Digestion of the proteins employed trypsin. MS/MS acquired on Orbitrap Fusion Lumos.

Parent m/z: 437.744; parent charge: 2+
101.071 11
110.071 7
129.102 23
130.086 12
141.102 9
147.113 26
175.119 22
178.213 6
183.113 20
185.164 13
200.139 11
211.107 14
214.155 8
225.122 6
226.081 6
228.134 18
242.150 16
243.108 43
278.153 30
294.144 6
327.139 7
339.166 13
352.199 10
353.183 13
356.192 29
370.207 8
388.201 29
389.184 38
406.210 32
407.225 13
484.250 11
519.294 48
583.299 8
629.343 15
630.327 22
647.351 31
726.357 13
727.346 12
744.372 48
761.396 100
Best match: INQIQMK [firm, 99%]
Mods: none | Share of listed intensity explained: 77% | Backbone bonds with an ion: 6 of 6 | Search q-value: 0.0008 | Order not shown by the fragments: none
Identified fragments:
761.40 → y6
519.29 → y4
744.37 → y6-NH3
243.11 → NQ internal
389.18 → y3-NH3
406.21 → y3
647.35 → y5
278.15 → y2
388.20 → y3-H2O
356.19 → b3
147.11 → y1
129.10 → y1-H2O
630.33 → y5-NH3
228.13 → b2
242.15 → QI internal
211.11 → b2-NH3
339.17 → b3-NH3
130.09 → y1-NH3
101.07 → immonium Q
484.25 → NQIQ internal
200.14 → a2
214.16 → QI-CO internal
370.21 → QIQ internal